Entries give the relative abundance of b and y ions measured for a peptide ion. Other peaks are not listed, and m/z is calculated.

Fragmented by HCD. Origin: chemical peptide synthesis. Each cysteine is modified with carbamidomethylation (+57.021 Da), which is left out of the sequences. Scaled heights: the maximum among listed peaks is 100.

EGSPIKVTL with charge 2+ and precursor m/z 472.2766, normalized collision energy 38
```
	132.102[100%] "y_1"
	233.150[80%] "y_2"
	335.729[78%] "y_6++"
	460.313[61%] "y_4"
	187.071[43%] "b_2"
	573.397[27%] "y_5"
	670.450[20%] "y_6"
	274.103[10%] "b_3"
	332.218[6%] "y_3"
	484.240[6%] "b_5"
	711.404[6%] "b_7"
	612.335[2%] "b_6"
	812.451[2%] "b_8"
```

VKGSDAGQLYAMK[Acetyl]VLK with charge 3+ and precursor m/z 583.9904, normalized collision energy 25
```
	894.512[100%] "y_7"
	731.448[95%] "y_6"
	743.368[74%] "b_8"
	856.452[50%] "b_9"
	660.411[42%] "y_5"
	447.760[30%] "y_7++"
	1007.596[26%] "y_8"
	372.188[20%] "b_8++"
	529.371[14%] "y_4"
	428.730[13%] "b_9++"
	504.302[11%] "y_8++"
	147.113[10%] "y_1"
	366.228[9%] "y_6++"
	510.261[8%] "b_10++"
	260.197[7%] "y_2"
	558.288[7%] "b_6"
	615.310[7%] "b_7"
	696.353[7%] "b_13++"
	359.265[5%] "y_3"
	1019.516[5%] "b_10"
	228.171[4%] "b_2"
	745.887[4%] "b_14++"
	330.709[3%] "y_5++"
	487.251[2%] "b_5"
	545.780[2%] "b_11++"
	761.900[2%] "y_14++"
	1090.553[2%] "b_11"
	308.158[1%] "b_7++"
	802.429[1%] "b_15++"
```

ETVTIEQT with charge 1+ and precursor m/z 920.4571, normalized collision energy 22
```
	673.340[100%] "b_6"
	544.298[87%] "b_5"
	801.399[77%] "b_7"
	591.298[57%] "y_5"
	377.167[55%] "y_3"
	431.214[43%] "b_4"
	490.251[36%] "y_4"
	690.367[36%] "y_6"
	248.124[30%] "y_2"
	330.166[9%] "b_3"
	231.098[6%] "b_2"
```

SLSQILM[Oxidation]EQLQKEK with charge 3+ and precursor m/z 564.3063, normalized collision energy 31
```
	745.898[100%] "y_12++"
	201.123[44%] "b_2"
	638.352[34%] "y_10++"
	581.810[24%] "y_9++"
	1049.530[16%] "y_8"
	902.494[15%] "y_7"
	1162.614[15%] "y_9"
	147.113[10%] "y_1"
	702.382[10%] "y_11++"
	404.250[9%] "y_3"
	532.309[9%] "y_4"
	645.393[9%] "y_5"
	525.268[8%] "y_8++"
	773.452[8%] "y_6"
	276.155[7%] "y_2"
	1275.698[5%] "y_10"
	288.155[2%] "b_3"
	416.214[2%] "b_4"
```